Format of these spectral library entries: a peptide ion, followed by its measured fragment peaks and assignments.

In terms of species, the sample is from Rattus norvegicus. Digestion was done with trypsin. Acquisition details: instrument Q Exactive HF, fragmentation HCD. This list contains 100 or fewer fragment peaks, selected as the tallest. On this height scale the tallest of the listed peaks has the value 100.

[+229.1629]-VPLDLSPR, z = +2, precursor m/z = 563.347
101.072	8	?
102.056	7	?
110.072	37	?
112.087	8	imm R-NH3
115.087	8	?
116.071	3	?
120.081	26	?
133.043	5	?
136.076	16	?
140.082	5	?
152.108	5	?
155.082	6	?
158.092	8	y1-NH3
159.092	4	?
173.150	5	?
175.119	31	y1
175.157	5	?
183.150	5	PL-CO internal
188.161	5	?
201.125	6	LS internal
211.144	3	PL internal
212.141	4	?
216.849	6	?
216.891	3	?
217.083	4	?
226.120	6	?
230.171	100	intact tag
248.181	17	?
255.146	35	y2-NH3
272.172	14	y2
301.206	4	?
301.244	57	a1
301.281	3	?
304.315	4	?
305.162	3	?
315.261	4	?
326.173	6	PLD internal
328.238	5	?
329.194	4	?
329.239	89	b1
342.208	9	?
343.255	8	?
359.209	4	?
369.226	4	?
376.276	47	?
376.326	3	?
377.718	4	?
399.230	3	y7^2+
405.241	3	?
419.240	5	?
442.281	4	?
454.280	5	y4-H2O
458.282	22	?
472.289	97	y4
489.362	23	?
513.325	16	?
514.808	17	?
516.294	15	?
523.814	10	?
526.297	5	?
548.339	3	?
554.345	3	precursor-H2O^2+
555.339	3	?
556.365	5	?
572.364	3	?
600.371	3	?
618.407	8	?
654.405	64	b4
683.394	12	?
700.406	3	y6
703.406	3	?
705.438	30	?
720.405	3	?
726.450	3	?
731.394	4	?
732.403	5	?
735.411	3	?
754.434	7	?
755.425	3	?
767.495	8	b5
779.446	3	y7-H2O
780.428	3	y7-NH3
782.373	3	?
785.394	3	?
797.454	89	y7
803.442	6	?
806.447	3	?
818.520	5	?
830.452	3	?
836.513	3	b6-H2O
837.470	13	?
854.520	15	b6
855.497	14	?
896.522	6	?
919.560	3	?
950.516	5	?
966.502	4	?
967.533	14	?
968.555	23	?
969.562	24	?
Match probability: 99%

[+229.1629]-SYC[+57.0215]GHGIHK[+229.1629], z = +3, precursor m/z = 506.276
110.072	14	imm H
133.043	1	imm C(cam)
136.076	2	imm Y
175.120	3	?
217.008	4	?
230.171	7	intact tag
248.181	3	?
257.171	6	y2^2+
258.157	2	?
293.155	1	?
322.155	1	?
326.703	1	?
342.225	3	y4^2+
345.198	23	?
362.224	100	?
376.276	9	y1
398.702	1	?
403.695	6	?
417.694	5	b5^2+
430.288	15	?
446.204	8	b6^2+
447.315	2	?
474.741	1	?
475.243	1	?
475.749	3	?
476.232	2	?
484.233	3	?
488.749	2	?
497.240	3	?
500.270	2	precursor-H2O^3+
502.748	2	b7^2+
513.335	10	y2
515.341	3	?
626.420	1	y3
640.299	1	b3
671.342	1	?
680.348	2	?
683.444	3	y4
693.340	2	?
697.320	4	b4
834.377	2	b5
891.394	2	b6
989.494	1	?
1004.483	1	b7
Match probability: 99%

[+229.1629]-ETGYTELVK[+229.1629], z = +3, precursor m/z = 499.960
101.071	3	?
102.055	23	imm E
104.054	4	?
107.049	3	?
110.072	40	?
112.087	2	?
115.087	3	?
120.081	12	?
136.076	24	imm Y
158.092	4	?
159.092	3	?
175.119	32	?
175.156	3	?
185.165	5	?
197.128	3	?
203.102	2	?
213.087	5	?
213.160	4	?
216.666	8	?
230.171	44	intact tag
231.098	5	?
237.168	7	?
248.181	12	?
271.177	4	?
272.172	25	?
287.194	4	?
331.218	3	a1
343.257	4	?
345.198	2	?
359.212	14	b1
372.283	4	?
375.273	4	?
376.276	100	y1
378.717	6	?
382.194	8	?
388.254	5	?
400.276	10	?
402.259	7	?
414.293	3	?
416.251	10	?
420.234	2	?
429.250	7	?
430.250	74	?
432.719	3	?
433.228	2	?
440.281	4	?
446.717	4	?
447.315	3	?
460.261	4	b2
463.310	12	?
467.748	2	?
472.285	4	?
473.296	28	?
474.334	20	?
475.344	66	y2
478.282	3	?
487.305	3	?
489.359	3	?
490.325	3	?
498.282	2	?
505.319	4	?
517.282	23	b3
523.346	6	?
558.264	4	?
577.317	5	?
588.430	23	y3
594.374	7	?
598.365	3	?
599.373	7	?
611.373	5	?
612.376	9	?
619.366	11	?
629.330	2	?
637.352	3	?
648.314	3	?
652.353	9	a4
673.372	2	?
677.418	3	?
680.346	22	b4
683.452	4	?
699.456	2	y4-H2O
710.445	5	?
711.445	10	?
717.477	4	y4
737.371	4	?
753.401	2	a5
763.383	15	b5-H2O
769.475	3	?
781.393	12	b5
795.383	2	?
824.524	4	?
840.516	7	?
841.518	13	?
859.429	3	?
882.440	5	a6
892.426	4	b6-H2O
910.438	31	b6
924.413	4	?
925.419	5	?
1023.516	4	b7
Match probability: 99%

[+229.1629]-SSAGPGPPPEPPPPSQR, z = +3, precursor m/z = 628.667
100.112	2	?
101.072	2	imm Q
110.072	7	?
156.077	2	?
158.092	1	y1-NH3
167.118	2	?
175.119	10	y1
195.113	4	?
227.103	3	?
230.171	13	intact tag
248.181	5	?
274.187	6	?
279.658	1	?
292.662	4	y5^2+
296.160	2	?
301.206	3	?
304.295	3	?
315.179	2	?
324.156	6	PPE internal
330.233	2	?
334.684	3	?
341.188	6	y6^2+
343.689	12	?
345.200	2	?
356.160	2	?
358.229	7	?
372.245	2	?
376.277	3	?
383.210	2	?
389.713	14	y7^2+
391.676	3	?
392.215	7	?
421.210	4	PPPE internal
429.264	2	?
440.743	2	?
447.281	2	a3
475.272	3	b3
485.305	2	?
485.804	3	?
487.264	2	y4
491.227	2	?
500.302	11	?
505.236	1	?
517.330	6	?
531.285	2	?
532.296	16	b4
551.289	11	y10^2+
578.346	2	?
578.670	2	?
584.315	7	y5
596.348	3	?
600.372	13	?
601.359	3	?
605.408	1	?
606.347	4	?
607.021	30	?
612.424	2	?
613.424	4	?
619.367	7	?
619.842	3	?
620.322	2	?
621.327	2	?
622.335	3	?
622.680	2	?
630.348	7	?
630.452	100	?
658.372	6	a6
681.369	8	y6
685.367	3	?
686.368	56	b6
686.504	2	?
689.364	2	?
694.441	2	?
761.394	2	y7-NH3
763.424	6	?
767.437	2	?
768.421	2	?
776.523	1	?
778.422	34	y7
783.426	5	b7
804.388	3	?
805.437	4	?
830.964	2	?
831.470	3	?
832.526	2	?
832.957	2	?
833.536	3	?
853.391	2	?
862.961	2	?
863.461	5	?
863.978	2	?
898.453	2	?
907.456	2	y8
1004.519	15	y9
1078.578	1	a10
1097.555	2	?
1098.579	6	?
1101.567	15	y10
1106.562	5	b10
1107.583	3	?
Match probability: 99%